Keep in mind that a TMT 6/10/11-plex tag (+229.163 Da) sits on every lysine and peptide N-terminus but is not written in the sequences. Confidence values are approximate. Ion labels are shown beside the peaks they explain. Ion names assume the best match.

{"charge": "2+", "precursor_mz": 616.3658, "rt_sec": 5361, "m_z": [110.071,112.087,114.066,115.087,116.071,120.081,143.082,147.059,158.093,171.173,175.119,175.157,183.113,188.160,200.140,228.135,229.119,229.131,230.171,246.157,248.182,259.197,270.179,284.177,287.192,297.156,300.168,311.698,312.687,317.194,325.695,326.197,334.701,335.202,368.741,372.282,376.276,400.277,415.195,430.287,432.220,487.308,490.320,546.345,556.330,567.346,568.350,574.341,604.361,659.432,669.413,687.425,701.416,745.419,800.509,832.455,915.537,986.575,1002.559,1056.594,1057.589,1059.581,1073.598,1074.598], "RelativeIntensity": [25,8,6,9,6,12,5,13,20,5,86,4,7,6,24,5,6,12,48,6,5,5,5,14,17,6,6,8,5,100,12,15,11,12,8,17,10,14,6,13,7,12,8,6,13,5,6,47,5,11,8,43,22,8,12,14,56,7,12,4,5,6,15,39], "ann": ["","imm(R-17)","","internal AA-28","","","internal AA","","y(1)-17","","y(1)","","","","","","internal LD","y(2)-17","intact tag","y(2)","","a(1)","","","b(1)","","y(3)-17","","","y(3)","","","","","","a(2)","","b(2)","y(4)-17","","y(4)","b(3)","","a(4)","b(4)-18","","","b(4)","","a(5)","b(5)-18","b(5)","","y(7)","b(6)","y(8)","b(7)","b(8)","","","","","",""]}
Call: GLSSILDAAR
How sure: firm, 99%
PTMs: only the fixed ones; Formula: C50[13C]4H95N14[15N]O17; Calculated mass: 1230.7135 Da; Precursor error: +2.9 ppm; Bonds covered: 9 of 9; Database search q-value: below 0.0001; Source protein: Rho guanine nucleotide exchange factor 1 (ARHGEF1, Q92888); Neutral mass: 1230.717 Da; Residues whose order the peaks leave open: none

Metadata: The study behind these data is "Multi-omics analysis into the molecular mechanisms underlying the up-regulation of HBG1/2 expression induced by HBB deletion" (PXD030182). The material is from Homo sapiens. Sample conditions: strain: HUDEP2; material: cells; mixed conditions: wild type and HBB knockout. Proteolysis was carried out with trypsin. Note that the data were acquired on LTQ Orbitrap with HCD fragmentation.